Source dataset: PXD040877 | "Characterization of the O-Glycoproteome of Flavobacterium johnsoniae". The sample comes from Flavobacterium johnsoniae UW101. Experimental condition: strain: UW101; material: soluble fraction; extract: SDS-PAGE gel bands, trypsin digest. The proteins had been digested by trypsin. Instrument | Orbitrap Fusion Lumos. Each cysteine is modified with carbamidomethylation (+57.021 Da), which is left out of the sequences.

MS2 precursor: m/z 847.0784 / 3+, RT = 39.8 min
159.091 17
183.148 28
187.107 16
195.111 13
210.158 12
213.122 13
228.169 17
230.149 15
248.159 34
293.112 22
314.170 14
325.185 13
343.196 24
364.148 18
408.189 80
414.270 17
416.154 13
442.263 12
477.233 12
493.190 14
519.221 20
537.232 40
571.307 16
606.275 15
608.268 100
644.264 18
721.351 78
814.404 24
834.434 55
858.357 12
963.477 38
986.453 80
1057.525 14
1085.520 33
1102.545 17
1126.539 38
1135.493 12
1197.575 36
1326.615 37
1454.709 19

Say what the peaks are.
159.091: immonium W
210.158: b2-H2O
213.122: b4-NH3++
228.169: b2
230.149: y2-H2O
248.159: y2
293.112: internal-YE
314.170: internal-VDV
325.185: b3-H2O
343.196: b3
364.148: internal-EAY
408.189: y3
414.270: a4
416.154: internal-GWGD
442.263: b4
477.233: internal-AYEI
493.190: internal-EAYE
519.221: y4-H2O
537.232: y4
571.307: b5
608.268: y5
721.351: y6
814.404: b7
834.434: y7
963.477: y8
986.453: b9
1057.525: b19-H2O++
1085.520: b10
1126.539: y9
1197.575: y10
1326.615: y11
1454.709: y12

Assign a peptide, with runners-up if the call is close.
1. KVDVEGWGDVKEAYEIIAECTK (confidence 99%)